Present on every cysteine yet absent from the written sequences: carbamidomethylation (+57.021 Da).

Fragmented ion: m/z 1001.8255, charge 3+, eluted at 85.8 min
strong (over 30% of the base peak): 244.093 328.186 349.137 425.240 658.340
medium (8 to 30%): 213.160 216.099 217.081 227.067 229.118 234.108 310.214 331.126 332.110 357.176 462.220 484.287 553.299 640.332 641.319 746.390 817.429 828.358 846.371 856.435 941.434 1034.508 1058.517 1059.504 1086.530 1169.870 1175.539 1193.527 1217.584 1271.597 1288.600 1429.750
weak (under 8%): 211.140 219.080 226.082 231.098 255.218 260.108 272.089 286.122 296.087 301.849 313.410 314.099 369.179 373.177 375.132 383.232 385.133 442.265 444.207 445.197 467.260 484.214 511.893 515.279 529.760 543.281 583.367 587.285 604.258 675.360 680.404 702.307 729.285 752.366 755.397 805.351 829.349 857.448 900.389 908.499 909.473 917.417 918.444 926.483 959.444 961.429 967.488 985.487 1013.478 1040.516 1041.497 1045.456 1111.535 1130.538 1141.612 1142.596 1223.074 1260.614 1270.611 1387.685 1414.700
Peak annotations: 234.108: y2; 349.137: y3; 462.220: y4; 658.340: y6; 1141.612: y10; 213.160: b2; 328.186: b3; 587.285: b5; 702.307: b6; 846.371: b8; 959.444: b9; 1058.517: b10; 1260.614: b12; 216.099: y2-H2O; 217.081: y2-NH3; 331.126: y3-H2O; 332.110: y3-NH3; 444.207: y4-H2O; 445.197: y4-NH3; 543.281: y5-H2O; 640.332: y6-H2O; 641.319: y6-NH3; 1142.596: y22-H2O++; 828.358: b8-H2O; 829.349: b8-NH3; 941.434: b9-H2O; 1040.516: b10-H2O; 1041.497: b10-NH3; 1111.535: b11-H2O; 229.118: int LD; 231.098: int TE; 244.093: int QD; 260.108: int MQ; 310.214: int LPV; 357.176: int IDQ; 375.132: int DMQ; 425.240: int PVID; 484.287: int KQNL; 553.299: int PVIDQ
Best candidate: VLDMQDGSIVAMTETGDVKQNLPVIDQS
ID confidence: 0.90
Mods: none; Calculated mass: 3002.4577 Da; Precursor mass error: -1.0 ppm; Share of listed intensity explained: 64%; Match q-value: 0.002; Protein match: Translation elongation factor IF5A C-terminal domain-containing protein (SMACR_01601, A0A8S8ZZ67); Measured neutral mass: 3002.455 Da

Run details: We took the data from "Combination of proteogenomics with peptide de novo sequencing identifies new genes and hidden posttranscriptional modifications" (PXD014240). The sample was prepared from Sordaria macrospora. The sample: strain: R19027 (wild type); genotype: wild type; genome: PRJNA391581; material: mycelium; time: 7 days; medium: BMM liquid medium; method: trypsin digestion, pH 8. Peptides were produced with trypsin as the protease.